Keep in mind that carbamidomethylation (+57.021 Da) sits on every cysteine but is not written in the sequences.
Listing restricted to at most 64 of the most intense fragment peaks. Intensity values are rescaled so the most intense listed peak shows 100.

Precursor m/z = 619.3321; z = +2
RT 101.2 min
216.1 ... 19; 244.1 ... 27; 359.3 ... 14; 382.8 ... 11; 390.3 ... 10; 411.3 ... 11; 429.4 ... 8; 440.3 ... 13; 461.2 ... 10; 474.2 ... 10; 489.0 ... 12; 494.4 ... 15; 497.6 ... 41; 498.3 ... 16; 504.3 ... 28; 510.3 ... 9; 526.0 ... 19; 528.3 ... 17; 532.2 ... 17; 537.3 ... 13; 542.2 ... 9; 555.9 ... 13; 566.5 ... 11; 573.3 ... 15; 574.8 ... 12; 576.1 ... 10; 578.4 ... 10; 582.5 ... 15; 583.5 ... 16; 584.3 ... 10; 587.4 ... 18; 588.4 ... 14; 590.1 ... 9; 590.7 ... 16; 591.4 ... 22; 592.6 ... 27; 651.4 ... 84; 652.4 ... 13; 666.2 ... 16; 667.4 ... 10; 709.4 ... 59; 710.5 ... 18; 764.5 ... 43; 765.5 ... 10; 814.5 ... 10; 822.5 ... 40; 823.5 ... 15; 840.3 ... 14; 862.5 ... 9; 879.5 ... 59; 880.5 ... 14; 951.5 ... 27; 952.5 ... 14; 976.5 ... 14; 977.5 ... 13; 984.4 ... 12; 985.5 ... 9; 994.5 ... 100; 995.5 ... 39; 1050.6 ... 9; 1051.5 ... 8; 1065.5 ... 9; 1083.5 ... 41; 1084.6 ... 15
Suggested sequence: GWDDLFNK[Label:13C(6)15N(2)]VK[Label:13C(6)15N(2)] (confident)
Formula: C45[13C]12H84N10[15N]4O16
Calculated mass: 1236.6474 Da
Precursor mass error: +1.8 ppm
Explained intensity: 50%
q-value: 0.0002
Source protein: Cytoplasmic dynein 1 heavy chain 1 (DYNC1H1, Q14204)
Location: 1489-1498
Measured neutral mass: 1236.650 Da
Matched peaks:
216.1 ... 19 a2; 244.1 ... 27 b2; 359.3 ... 14 unknown; 382.8 ... 11 y6(2+); 390.3 ... 10 y3; 411.3 ... 11 unknown; 429.4 ... 8 unknown; 440.3 ... 13 y7(2+); 461.2 ... 10 unknown; 474.2 ... 10 b4; 489.0 ... 12 unknown; 494.4 ... 15 unknown; 497.6 ... 41 y8(2+); 498.3 ... 16 unknown; 504.3 ... 28 y4; 510.3 ... 9 unknown; 526.0 ... 19 unknown; 528.3 ... 17 unknown; 532.2 ... 17 unknown; 537.3 ... 13 unknown; 542.2 ... 9 unknown; 555.9 ... 13 unknown; 566.5 ... 11 unknown; 573.3 ... 15 unknown; 574.8 ... 12 unknown; 576.1 ... 10 unknown; 578.4 ... 10 unknown; 582.5 ... 15 unknown; 583.5 ... 16 unknown; 584.3 ... 10 unknown; 587.4 ... 18 b5; 588.4 ... 14 unknown; 590.1 ... 9 unknown; 590.7 ... 16 unknown; 591.4 ... 22 unknown; 592.6 ... 27 unknown; 651.4 ... 84 y5; 652.4 ... 13 y5 isotope; 666.2 ... 16 unknown; 667.4 ... 10 unknown; 709.4 ... 59 unknown; 710.5 ... 18 unknown; 764.5 ... 43 y6; 765.5 ... 10 y6 isotope; 814.5 ... 10 unknown; 822.5 ... 40 unknown; 823.5 ... 15 unknown; 840.3 ... 14 unknown; 862.5 ... 9 unknown; 879.5 ... 59 y7; 880.5 ... 14 y7 isotope; 951.5 ... 27 unknown; 952.5 ... 14 unknown; 976.5 ... 14 y8-H2O; 977.5 ... 13 unknown; 984.4 ... 12 b8; 985.5 ... 9 b8 isotope; 994.5 ... 100 y8; 995.5 ... 39 y8 isotope; 1050.6 ... 9 unknown; 1051.5 ... 8 unknown; 1065.5 ... 9 b9-H2O; 1083.5 ... 41 b9; 1084.6 ... 15 b9 isotope

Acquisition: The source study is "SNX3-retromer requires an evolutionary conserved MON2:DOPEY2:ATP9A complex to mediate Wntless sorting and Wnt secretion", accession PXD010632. Sample from Homo sapiens. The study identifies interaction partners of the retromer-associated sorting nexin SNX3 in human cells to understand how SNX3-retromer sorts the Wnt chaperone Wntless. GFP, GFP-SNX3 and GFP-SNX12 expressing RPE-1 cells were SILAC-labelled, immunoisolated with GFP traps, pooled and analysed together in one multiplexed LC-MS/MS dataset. The sample: strain: RPE-1; material: cell lysate; extract: GFP nanotrap immunoprecipitation; silac channels: GFP (light), GFP-SNX3 (medium), GFP-SNX12 (heavy). Protein digestion was performed with trypsin. The measurements used LTQ Orbitrap Velos as the mass spectrometer and CID for fragmentation. Fragment tolerance: 0.5 m/z.